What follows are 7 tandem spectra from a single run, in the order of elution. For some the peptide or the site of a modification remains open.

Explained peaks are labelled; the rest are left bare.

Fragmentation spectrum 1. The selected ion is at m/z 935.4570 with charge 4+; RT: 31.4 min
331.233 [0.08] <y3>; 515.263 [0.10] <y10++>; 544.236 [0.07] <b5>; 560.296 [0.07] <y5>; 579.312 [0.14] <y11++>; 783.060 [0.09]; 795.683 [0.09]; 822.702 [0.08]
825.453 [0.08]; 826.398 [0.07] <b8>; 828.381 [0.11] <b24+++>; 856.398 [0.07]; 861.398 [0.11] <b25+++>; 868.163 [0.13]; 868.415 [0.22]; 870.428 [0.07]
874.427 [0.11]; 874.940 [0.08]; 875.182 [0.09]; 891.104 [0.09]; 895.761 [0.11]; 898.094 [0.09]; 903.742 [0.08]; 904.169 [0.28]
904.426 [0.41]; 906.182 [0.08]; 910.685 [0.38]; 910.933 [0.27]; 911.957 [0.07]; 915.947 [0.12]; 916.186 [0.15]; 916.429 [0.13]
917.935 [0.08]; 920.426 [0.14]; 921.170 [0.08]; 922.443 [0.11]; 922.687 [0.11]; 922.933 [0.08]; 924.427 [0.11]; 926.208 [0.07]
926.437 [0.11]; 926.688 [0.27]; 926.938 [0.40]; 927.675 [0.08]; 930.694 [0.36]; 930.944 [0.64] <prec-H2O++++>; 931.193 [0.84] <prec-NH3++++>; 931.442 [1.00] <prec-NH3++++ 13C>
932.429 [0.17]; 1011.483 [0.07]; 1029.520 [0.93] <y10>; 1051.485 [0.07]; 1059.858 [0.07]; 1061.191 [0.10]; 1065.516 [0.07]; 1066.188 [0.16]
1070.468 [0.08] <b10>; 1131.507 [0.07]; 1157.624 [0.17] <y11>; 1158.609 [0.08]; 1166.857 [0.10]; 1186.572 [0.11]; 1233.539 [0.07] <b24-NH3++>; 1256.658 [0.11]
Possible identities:
#1 EDGNKPGKEDGNKPGKEDGNGVHVVKPGDTVNDIAK, carrying an aluminium ion in place of three protons (+23.958 Da) at an undetermined site | uncertain

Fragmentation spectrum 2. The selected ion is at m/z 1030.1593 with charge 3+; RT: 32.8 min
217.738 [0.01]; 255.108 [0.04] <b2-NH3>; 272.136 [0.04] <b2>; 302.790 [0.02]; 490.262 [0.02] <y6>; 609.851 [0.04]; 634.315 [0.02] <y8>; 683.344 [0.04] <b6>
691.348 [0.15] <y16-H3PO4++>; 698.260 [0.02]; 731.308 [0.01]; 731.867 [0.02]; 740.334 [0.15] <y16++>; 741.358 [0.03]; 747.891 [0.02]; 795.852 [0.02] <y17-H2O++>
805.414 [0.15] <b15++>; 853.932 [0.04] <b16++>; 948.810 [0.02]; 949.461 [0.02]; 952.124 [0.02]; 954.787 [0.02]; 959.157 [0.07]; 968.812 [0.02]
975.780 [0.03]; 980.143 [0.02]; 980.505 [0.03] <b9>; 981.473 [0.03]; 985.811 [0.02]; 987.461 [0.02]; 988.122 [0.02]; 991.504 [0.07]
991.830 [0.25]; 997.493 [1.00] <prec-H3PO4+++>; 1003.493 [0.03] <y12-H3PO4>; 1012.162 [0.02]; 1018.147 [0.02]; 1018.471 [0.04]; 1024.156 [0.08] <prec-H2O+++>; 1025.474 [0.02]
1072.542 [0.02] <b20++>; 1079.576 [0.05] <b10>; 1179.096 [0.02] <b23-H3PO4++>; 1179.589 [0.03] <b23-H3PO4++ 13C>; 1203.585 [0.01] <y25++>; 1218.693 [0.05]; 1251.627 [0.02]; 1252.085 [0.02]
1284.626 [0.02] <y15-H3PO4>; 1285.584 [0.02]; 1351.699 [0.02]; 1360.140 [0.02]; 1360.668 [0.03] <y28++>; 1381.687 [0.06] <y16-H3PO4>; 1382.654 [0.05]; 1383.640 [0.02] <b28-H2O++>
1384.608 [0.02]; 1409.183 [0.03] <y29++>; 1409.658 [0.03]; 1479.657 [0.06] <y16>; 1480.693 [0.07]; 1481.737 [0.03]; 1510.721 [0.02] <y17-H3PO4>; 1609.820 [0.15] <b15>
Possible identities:
#1 DRPVSQPSLVGSKEEPPPSRS[Phospho]GSGSGGASAK | uncertain
#2 DRPVSQPSLVGSKEEPPPSRSGS[Phospho]GSGGASAK | outside chance
#3 DRPVSQPSLVGSKEEPPPS[Phospho]RSGSGSGGASAK | outside chance
These differ only in where the modification sits.
Taxon: Mus musculus

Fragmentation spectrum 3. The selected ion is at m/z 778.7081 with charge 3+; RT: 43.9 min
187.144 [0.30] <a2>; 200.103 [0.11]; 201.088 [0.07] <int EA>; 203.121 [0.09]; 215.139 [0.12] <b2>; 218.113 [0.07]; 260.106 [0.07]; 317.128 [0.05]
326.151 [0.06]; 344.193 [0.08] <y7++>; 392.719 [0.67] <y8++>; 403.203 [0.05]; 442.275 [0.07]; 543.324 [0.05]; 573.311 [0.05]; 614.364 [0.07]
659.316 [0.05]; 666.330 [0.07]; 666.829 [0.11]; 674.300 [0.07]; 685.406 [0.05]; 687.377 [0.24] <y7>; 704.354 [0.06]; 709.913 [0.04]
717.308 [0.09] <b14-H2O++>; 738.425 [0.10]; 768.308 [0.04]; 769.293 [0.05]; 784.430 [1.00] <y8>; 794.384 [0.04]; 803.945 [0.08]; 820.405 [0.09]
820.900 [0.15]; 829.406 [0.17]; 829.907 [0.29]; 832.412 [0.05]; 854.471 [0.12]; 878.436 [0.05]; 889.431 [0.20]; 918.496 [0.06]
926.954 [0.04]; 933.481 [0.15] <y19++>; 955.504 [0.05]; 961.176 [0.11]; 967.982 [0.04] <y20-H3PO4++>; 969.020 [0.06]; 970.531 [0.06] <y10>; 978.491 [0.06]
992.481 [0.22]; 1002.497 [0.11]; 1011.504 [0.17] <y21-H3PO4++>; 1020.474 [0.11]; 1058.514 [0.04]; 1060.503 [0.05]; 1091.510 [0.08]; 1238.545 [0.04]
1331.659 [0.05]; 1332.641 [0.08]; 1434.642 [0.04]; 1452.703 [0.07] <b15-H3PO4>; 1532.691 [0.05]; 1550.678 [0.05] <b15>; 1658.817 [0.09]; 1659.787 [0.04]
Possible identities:
#1 TLSS[Phospho]PSNRPSGEASVPPTSAVGR | probable

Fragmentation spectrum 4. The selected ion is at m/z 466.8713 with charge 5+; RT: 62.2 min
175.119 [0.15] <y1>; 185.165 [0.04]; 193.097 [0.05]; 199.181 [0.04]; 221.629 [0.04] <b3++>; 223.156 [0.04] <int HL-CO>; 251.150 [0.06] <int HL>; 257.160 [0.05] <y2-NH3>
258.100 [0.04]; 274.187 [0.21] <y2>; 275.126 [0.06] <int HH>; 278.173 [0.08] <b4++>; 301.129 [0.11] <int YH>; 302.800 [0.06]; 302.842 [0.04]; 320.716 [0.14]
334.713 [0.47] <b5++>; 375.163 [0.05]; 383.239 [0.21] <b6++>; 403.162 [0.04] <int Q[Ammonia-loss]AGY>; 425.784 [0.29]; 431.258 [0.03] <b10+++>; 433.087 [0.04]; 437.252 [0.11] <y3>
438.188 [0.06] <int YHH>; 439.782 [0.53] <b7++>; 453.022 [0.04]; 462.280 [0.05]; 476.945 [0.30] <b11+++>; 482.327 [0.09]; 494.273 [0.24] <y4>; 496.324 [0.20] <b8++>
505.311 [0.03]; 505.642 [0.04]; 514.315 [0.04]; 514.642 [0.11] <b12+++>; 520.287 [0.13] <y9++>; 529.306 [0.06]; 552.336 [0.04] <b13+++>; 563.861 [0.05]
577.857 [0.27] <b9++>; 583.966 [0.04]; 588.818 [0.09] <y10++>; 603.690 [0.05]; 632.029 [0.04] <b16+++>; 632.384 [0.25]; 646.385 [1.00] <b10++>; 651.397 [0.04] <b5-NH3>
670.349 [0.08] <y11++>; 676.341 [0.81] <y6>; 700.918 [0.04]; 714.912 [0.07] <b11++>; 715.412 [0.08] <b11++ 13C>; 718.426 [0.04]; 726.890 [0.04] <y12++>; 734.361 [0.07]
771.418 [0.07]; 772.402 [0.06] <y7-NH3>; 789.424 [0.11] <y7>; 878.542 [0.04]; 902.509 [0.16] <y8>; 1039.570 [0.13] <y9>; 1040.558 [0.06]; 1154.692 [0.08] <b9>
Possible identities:
#1 RRELLPLIYHHLLQ[Ammonia-loss]AGYVR | favoured

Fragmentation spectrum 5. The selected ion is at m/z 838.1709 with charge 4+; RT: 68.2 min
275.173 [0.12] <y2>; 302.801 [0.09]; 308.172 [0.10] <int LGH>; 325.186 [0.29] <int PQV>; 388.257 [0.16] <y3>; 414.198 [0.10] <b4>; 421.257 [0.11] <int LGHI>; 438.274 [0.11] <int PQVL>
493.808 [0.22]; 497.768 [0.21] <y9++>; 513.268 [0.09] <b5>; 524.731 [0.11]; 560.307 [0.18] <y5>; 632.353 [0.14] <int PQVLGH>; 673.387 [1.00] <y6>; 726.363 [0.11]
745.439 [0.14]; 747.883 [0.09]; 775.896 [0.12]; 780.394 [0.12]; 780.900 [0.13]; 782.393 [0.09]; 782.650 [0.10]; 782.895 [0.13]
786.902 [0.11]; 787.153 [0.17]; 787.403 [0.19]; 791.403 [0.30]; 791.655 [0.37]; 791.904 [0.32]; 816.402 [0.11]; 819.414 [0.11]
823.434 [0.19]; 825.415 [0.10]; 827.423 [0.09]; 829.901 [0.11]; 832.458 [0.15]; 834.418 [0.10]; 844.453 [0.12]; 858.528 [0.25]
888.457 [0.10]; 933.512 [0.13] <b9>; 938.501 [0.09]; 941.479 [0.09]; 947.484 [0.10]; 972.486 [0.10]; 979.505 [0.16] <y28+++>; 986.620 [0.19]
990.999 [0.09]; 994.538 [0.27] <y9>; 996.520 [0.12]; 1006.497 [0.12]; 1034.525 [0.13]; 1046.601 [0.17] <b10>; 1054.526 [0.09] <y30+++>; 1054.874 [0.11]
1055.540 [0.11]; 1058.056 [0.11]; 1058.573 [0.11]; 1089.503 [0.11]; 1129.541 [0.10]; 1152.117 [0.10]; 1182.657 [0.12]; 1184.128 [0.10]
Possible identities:
#1 TSPQVLGHILKPGTTESGALSLDPSHIGDLQK with an iron(III) ion in place of three protons (+52.911 Da) (unlocalised) | uncertain

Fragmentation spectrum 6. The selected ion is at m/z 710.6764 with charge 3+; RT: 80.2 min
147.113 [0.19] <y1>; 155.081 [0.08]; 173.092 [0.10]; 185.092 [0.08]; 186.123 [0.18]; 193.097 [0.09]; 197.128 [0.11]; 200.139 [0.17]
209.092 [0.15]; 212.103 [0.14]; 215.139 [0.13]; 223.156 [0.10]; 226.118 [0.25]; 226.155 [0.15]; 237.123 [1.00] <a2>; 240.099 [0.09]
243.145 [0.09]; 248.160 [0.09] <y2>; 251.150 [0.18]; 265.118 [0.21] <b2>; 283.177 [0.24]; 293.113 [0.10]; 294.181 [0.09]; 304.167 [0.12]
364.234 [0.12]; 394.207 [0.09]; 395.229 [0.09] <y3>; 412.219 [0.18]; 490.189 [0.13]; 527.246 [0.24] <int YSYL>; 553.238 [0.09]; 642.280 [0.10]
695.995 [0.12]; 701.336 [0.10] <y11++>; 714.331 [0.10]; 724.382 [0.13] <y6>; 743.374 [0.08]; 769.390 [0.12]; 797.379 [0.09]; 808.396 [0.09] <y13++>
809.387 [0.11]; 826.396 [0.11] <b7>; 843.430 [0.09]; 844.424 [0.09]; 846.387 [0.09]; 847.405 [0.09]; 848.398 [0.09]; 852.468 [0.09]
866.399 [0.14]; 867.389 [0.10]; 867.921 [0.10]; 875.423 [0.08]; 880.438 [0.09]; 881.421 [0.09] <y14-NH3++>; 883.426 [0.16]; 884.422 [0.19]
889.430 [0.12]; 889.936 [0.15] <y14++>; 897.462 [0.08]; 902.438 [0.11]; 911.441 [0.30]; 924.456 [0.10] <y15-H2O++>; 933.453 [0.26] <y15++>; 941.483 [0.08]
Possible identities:
#1 TYSYLTPDLWKETVFTK plus a calcium ion in place of two protons (+37.947 Da), site not determined | probable
Taxon: Mus musculus

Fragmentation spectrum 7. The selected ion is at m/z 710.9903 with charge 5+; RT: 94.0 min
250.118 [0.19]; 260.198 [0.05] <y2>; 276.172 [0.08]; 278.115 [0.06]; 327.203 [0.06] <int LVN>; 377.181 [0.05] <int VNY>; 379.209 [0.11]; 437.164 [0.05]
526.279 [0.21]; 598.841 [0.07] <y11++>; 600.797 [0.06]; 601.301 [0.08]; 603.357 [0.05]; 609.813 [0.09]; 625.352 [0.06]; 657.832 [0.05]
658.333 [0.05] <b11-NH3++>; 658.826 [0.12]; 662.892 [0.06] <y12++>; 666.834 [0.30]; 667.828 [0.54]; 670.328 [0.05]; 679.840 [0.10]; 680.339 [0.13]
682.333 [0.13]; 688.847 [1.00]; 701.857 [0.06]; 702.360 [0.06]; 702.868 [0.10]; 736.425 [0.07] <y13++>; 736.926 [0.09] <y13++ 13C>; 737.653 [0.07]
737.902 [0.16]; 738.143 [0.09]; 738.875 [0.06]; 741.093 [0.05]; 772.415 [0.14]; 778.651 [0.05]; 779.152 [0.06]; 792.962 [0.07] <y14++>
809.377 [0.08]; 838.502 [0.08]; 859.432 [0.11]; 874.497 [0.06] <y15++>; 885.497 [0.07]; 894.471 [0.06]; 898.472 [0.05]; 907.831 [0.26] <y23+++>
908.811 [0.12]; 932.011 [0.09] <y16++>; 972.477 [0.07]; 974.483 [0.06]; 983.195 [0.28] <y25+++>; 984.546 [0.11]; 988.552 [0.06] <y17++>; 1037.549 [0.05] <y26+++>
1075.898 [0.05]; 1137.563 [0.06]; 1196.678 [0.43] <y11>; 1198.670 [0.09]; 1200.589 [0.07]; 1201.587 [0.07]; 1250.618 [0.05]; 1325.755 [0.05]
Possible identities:
#1 LLVNYPEPYRSEILDYLFKPNFGASLHILK as its M+1 isotope | probable
Taxon: Mus musculus

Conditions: The sample under study is from Mus musculus. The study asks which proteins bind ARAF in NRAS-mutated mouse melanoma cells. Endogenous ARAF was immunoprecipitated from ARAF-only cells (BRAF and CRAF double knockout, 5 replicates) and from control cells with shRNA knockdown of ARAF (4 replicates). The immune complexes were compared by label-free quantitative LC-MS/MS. Sample details: strain: NRAS-mutated mouse melanoma cells; material: cultured melanoma cells; medium: HAM F-12 with 10% fetal bovine serum; extract: anti-ARAF immunoprecipitation, on-bead tryptic digest. Protein cleavage by trypsin. Tandem mass spectra were obtained on Q Exactive HF-X by means of HCD fragmentation.